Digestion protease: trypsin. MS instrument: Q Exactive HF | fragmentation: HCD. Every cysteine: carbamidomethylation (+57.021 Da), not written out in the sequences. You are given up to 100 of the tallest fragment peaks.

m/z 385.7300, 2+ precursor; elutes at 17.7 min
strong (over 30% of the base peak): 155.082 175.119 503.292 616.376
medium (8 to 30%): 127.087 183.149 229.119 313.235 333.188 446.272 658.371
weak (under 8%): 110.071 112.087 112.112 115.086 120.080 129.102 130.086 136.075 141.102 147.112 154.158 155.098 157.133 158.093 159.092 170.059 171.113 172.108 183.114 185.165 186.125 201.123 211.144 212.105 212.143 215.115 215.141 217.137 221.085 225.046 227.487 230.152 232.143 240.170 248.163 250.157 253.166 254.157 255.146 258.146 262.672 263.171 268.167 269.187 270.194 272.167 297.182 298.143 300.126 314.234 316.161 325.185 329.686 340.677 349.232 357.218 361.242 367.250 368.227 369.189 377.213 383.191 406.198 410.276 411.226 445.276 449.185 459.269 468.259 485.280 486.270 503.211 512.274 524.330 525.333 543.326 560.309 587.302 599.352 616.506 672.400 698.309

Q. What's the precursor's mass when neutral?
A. 769.445 Da, obtained as 2 × (m/z − 1.00728).

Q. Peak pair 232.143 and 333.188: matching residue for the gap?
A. Here the gap is 101.045, a match for threonine (T) with its residue mass of 101.048.

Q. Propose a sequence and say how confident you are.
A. GPIGLTGR - 99%

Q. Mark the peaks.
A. 112.087 immonium R-NH3, 127.087 a2, 155.082 b2, 158.093 y1-NH3, 171.113 internal IG, 175.119 y1, 183.149 internal PI-CO, 211.144 internal PI, 215.115 y2-NH3, 215.141 internal LT, 232.143 y2, 240.170 a3, 250.157 b3-H2O, 268.167 b3, 316.161 y3-NH3, 325.185 b4, 333.188 y3, 357.218 y7 2+, 377.213 p-NH3 2+, 446.272 y4, 485.280 y5-H2O, 486.270 y5-NH3, 503.292 y5, 599.352 y6-NH3, 616.376 y6

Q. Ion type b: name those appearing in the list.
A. b2, b3 and b4.